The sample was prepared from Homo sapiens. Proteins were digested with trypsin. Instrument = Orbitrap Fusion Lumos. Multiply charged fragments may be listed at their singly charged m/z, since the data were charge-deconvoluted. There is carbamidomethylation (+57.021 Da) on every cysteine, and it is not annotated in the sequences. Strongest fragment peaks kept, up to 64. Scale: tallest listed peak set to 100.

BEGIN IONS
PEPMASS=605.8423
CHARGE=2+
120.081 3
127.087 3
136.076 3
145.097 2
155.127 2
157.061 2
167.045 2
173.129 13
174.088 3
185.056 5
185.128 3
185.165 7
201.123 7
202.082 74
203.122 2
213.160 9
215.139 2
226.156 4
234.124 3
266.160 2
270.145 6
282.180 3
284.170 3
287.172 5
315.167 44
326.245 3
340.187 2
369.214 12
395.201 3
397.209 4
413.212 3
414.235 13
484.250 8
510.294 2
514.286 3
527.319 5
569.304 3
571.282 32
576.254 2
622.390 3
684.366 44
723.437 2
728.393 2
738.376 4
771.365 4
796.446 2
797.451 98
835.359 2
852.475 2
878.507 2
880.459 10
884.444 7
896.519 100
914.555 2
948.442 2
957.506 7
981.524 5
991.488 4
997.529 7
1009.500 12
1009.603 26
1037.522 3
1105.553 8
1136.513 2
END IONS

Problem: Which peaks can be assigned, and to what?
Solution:
155.127,y1 +K(+8.01)
284.170,y2 +E
413.212,y3 +E
484.250,y4 +A
571.282,y5 +S
684.366,y6 +L
797.451,y7 +L
896.519,y8 +V
1009.603,y9 +I
202.082,b2 +SN
315.167,b3 +I
414.235,b4 +V
527.319,b5 +L
266.160,y2-H2O
395.201,y3-H2O
878.507,y8-H2O
185.056,b2-NH3
397.209,b4-NH3
510.294,b5-NH3
622.390,b6-H2O
174.088,a2
287.172,a3
173.129,internal LS-CO
185.165,internal IV-CO
201.123,internal LS
213.160,internal IV
326.245,internal IVL

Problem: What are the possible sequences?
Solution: SNIVLLSAEEK(+8.01) (0.99)

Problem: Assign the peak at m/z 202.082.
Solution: mz=202.082; ion=b2; description=the first 2 residues (SN), charge 1+

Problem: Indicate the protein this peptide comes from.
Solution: B-lymphocyte antigen CD20 (MS4A1, P11836), residues 225 to 235.

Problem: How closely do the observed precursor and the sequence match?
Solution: The computed m/z is 605.8421; the error is therefore +0.4 ppm.

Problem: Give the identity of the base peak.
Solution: m/z 896.519 is due to y8, that is, the last 8 residues (VLLSAEEK), charge 1+.